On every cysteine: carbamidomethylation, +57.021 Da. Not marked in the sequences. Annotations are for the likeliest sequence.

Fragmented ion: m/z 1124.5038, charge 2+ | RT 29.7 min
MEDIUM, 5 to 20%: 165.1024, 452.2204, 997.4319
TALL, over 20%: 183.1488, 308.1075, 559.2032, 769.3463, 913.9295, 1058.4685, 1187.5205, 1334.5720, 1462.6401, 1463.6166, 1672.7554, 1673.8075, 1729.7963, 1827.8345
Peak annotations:
- 1058.4685: y(9)
- 1187.5205: y(10)
- 1334.5720: y(11)
- 1462.6401: y(12)
- 1729.7963: y(15)
- 913.9295: y(16)++
- 308.1075: b(2)
- 559.2032: b(5)-NH3
Best candidate: FCNPGPIQFEGNASNYYNR, probability 99%
PTMs: only the fixed ones
Monoisotopic mass: 2246.9804 Da
Mass error: +5.6 ppm
Explained intensity: 58%
Bonds covered: 7 of 18
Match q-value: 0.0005

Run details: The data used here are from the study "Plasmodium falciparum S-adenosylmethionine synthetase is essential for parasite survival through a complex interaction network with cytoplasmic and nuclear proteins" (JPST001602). Conditions of this sample: organism: Plasmodium falciparum; strain: NF54; extract: streptavidin pull-down of biotinylated proteins; method: nanoLC-MS/MS Orbitrap Exploris 480 DDA positive mode. Enzyme: trypsin. Method used for fragmentation: HCD.